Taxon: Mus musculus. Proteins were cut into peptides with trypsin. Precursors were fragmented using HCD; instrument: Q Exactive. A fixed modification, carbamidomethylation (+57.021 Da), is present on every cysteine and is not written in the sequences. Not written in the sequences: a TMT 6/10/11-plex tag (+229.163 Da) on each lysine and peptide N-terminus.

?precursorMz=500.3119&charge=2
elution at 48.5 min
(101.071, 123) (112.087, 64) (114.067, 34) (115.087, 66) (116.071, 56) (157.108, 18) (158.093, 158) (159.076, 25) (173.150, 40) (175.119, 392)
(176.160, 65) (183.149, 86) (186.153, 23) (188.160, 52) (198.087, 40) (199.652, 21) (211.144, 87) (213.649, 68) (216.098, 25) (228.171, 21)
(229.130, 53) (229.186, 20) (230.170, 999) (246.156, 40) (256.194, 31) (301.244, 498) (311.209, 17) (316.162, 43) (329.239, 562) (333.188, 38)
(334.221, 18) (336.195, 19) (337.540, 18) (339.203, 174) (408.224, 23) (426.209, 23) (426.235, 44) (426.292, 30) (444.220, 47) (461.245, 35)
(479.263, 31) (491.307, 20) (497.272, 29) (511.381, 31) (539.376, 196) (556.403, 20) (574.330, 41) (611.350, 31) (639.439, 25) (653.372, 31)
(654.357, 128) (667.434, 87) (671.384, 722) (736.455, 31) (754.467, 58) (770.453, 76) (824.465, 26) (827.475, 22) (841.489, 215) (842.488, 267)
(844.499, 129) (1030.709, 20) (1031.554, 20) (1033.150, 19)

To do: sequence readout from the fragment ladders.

The precursor ion (m/z 500.3119, charge 2+) has a neutral mass of 998.609 Da.

We read the y series from the C-terminus, starting from water plus a proton (19.018):
y1 175.119: +156.101 = R
y2 246.156: +71.037 = A
y3 333.188: +87.032 = S
y4 461.245: +128.057 = Q
y5 574.330: +113.085 = L/I
y6 671.384: +97.054 = P
From the last y ion to the intact peptide (MH+): 328.23 = V with the terminal +229.16

The b ladder begins at 1.007 (a proton) and is read from the N-terminus:
b1 329.239: +328.232 = V with the terminal +229.16
b2 426.292: +97.053 = P
b3 539.376: +113.084 = L/I
b4 667.434: +128.058 = Q
b5 754.467: +87.033 = S
What remains between the final b ion and the whole peptide (MH+, less water)? 227.14 = a gap (could be A + R, or L/I + N, or Q + V, in either order)

The matching sequence is VPLQSAR, which has a calculated mass of 998.608 Da. Telling L from I takes more than these masses.

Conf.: confident, 99%
What each peak is:
  175.12 y1 +R
  246.16 y2 +A
  333.19 y3 +S
  461.25 y4 +Q
  574.33 y5 +L
  671.38 y6 +P
  336.20 y6(2+)
  329.24 b1 +V
  426.29 b2 +P
  539.38 b3 +L
  667.43 b4 +Q
  754.47 b5 +S
  157.11 y1-H2O
  158.09 y1-NH3
  229.13 y2-NH3
  316.16 y3-NH3
  444.22 y4-NH3
  653.37 y6-H2O
  654.36 y6-NH3
  736.46 b5-H2O
  301.24 a1
  511.38 a3
  639.44 a4
  491.31 parent-H2O(2+)
  159.08 internal SA
  183.15 internal PL-CO
  198.09 internal QS-H2O
  211.14 internal PL
  216.10 internal QS
  339.20 internal PLQ
  426.24 internal PLQS
  497.27 internal PLQSA
  101.07 immonium Q
  112.09 immonium R-NH3
  230.17 whole tag